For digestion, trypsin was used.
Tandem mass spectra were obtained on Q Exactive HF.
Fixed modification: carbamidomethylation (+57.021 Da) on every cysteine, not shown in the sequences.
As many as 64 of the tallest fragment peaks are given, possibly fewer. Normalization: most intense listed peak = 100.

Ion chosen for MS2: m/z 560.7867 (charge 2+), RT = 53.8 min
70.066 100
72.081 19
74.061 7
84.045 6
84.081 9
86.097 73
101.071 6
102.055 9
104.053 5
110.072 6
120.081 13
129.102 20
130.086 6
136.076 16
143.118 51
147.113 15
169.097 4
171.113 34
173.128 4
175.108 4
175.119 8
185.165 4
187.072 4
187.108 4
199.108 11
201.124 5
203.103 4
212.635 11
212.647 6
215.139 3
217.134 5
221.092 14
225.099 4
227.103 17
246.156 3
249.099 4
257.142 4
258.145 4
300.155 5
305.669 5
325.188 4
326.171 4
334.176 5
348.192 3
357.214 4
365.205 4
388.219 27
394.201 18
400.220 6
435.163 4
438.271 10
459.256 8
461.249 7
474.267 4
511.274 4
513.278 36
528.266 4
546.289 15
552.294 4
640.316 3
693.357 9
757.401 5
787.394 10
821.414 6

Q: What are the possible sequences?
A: GIEGAFSAPGSK - very high, 99%

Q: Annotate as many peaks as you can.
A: 70.07 (Imm-P) | 84.05 (Imm-E-H2O) | 84.08 (Imm-K-NH3) | 86.10 (Imm-L/I) | 102.06 (Imm-E) | 120.08 (Imm-F) | 129.10 (y1-H2O) | 130.09 (y1-NH3) | 143.12 (a2) | 147.11 (y1) | 169.10 (internal AP) | 171.11 (b2) | 187.07 (internal EG) | 300.16 (b3) | 388.22 (y4) | 459.26 (y5) | 546.29 (y6) | 693.36 (y7) | 821.41 (y9)

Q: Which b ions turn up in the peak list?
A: b2 and b3.

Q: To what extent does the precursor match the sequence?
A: Computed m/z 560.7853, giving +2.5 ppm error.